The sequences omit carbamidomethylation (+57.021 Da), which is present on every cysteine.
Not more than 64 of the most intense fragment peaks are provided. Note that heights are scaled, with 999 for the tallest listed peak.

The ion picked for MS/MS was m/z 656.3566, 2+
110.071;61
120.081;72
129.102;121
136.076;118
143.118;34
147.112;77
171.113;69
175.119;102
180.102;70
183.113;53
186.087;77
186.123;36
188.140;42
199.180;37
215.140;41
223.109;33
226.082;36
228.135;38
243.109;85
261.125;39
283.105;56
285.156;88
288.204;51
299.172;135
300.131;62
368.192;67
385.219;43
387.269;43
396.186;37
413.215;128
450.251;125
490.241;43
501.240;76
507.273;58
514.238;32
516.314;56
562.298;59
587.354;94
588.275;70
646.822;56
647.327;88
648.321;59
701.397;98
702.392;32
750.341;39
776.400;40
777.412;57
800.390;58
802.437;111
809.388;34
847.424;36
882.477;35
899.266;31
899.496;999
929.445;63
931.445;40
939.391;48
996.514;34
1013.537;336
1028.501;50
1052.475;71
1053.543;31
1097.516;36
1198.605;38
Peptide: LGQNPTNAEVLR, 0.99
Modified residues: none | Cleavages seen: 10 of 11 | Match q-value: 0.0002 | Source protein: Myosin light chain 4 (Myl4, P09541) | Observed mass: 1310.699 Da | Termini: one end was not made by the enzyme | Stretches of unproven order: L1-G2
Labelled peaks:
110.071;61 ?
120.081;72 ?
129.102;121 ?
136.076;118 ?
143.118;34 a(2)
147.112;77 ?
171.113;69 b(2)
175.119;102 y(1)
180.102;70 ?
183.113;53 ?
186.087;77 int(GQ)
186.123;36 ?
188.140;42 ?
199.180;37 ?
215.140;41 ?
223.109;33 ?
226.082;36 ?
228.135;38 ?
243.109;85 int(QN)
261.125;39 ?
283.105;56 ?
285.156;88 ?
288.204;51 y(2)
299.172;135 b(3)
300.131;62 int(GQN)
368.192;67 ?
385.219;43 a(4)
387.269;43 y(3)
396.186;37 b(4)-NH3
413.215;128 b(4)
450.251;125 y(8)^2+
490.241;43 ?
501.240;76 ?
507.273;58 y(9)^2+
514.238;32 ?
516.314;56 y(4)
562.298;59 y(10)-H2O^2+
587.354;94 y(5)
588.275;70 ?
646.822;56 ?
647.327;88 ?
648.321;59 ?
701.397;98 y(6)
702.392;32 ?
750.341;39 ?
776.400;40 ?
777.412;57 ?
800.390;58 ?
802.437;111 y(7)
809.388;34 ?
847.424;36 ?
882.477;35 ?
899.266;31 ?
899.496;999 y(8)
929.445;63 ?
931.445;40 ?
939.391;48 ?
996.514;34 y(9)-NH3
1013.537;336 y(9)
1028.501;50 ?
1052.475;71 ?
1053.543;31 ?
1097.516;36 ?
1198.605;38 ?

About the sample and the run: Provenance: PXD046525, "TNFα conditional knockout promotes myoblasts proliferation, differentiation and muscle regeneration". Derived from Mus musculus. The study asks how loss of TNFα in muscle affects myoblast differentiation and which proteins in the TNFα pathway change. Primary myoblasts from floxed control and TNFα conditional knockout mice were differentiated for 2 days, and their nuclear and cytoplasmic proteins were profiled separately. Experimental condition: material: primary myoblasts; genotype: floxed control (Tnf flox); time: 2 days differentiation; extract: cytoplasmic protein fraction. The proteins had been digested by trypsin. How were the spectra acquired? On Orbitrap Exploris 480, using HCD.